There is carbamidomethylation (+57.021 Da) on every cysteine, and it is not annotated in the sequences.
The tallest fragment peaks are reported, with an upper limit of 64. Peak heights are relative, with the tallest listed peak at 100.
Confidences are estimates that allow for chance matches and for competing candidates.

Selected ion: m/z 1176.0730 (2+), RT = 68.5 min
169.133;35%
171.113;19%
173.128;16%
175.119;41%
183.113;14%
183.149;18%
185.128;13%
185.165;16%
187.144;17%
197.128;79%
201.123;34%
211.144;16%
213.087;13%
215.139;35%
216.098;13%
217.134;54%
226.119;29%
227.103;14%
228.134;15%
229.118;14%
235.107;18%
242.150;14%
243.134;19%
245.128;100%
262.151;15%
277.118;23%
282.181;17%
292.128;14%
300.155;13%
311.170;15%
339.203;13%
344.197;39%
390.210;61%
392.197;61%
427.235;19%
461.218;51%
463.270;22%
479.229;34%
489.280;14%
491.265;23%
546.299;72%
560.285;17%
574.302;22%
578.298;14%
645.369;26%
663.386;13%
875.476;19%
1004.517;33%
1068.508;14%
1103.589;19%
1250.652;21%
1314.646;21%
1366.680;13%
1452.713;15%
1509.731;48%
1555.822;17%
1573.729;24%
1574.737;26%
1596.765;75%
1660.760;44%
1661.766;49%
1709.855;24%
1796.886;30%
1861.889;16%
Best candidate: VPFFSISGSDFVEM[Oxidation]FVGVGASR (0.99)
Modified residues: oxidation on M14 | Elemental formula: C108H159N25O32S | Calculated monoisotopic mass: 2350.1304 Da | Bonds covered: 14 of 21 | From protein: ATP-dependent zinc metalloprotease FtsH (hflB, B6END6) | Taxon: Aliivibrio salmonicida | Measured neutral mass: 2350.131 Da | Order taken from the database: V1-P2, G8-D10, F11-V12, E13-F15, G19-A20
Peaks accounted for:
169.133 a2
175.119 y1
197.128 b2
216.098 internal GAS
228.134 internal VGA
262.151 y2
344.197 b3
390.210 y4
392.197 internal PFF
463.270 a4
479.229 internal PFFS
489.280 y5
491.265 b4
546.299 y6
560.285 b5-H2O
578.298 b5
645.369 y7
875.476 y9-CH4SO
1004.517 y10-CH4SO
1068.508 y10
1103.589 y11-CH4SO
1250.652 y12-CH4SO
1314.646 y12
1452.713 y14-CH4SO
1509.731 y15-CH4SO
1573.729 y15
1574.737 y15 isotope
1596.765 y16-CH4SO
1660.760 y16
1661.766 y16 isotope
1709.855 y17-CH4SO
1796.886 y18-CH4SO

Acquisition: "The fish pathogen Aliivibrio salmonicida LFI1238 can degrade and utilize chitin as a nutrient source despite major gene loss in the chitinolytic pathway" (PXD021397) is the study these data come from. The sample under study is from Aliivibrio salmonicida LFI1238. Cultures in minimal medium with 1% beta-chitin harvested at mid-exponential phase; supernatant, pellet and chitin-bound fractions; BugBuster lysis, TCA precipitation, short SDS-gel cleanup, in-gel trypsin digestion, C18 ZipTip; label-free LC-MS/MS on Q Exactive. The sample: strain: LFI1238; medium: minimal medium with 1% beta-chitin as sole carbon source; time: mid-exponential phase. For digestion, trypsin was used. The fragmentation method was HCD, and the measurements were made on Q Exactive.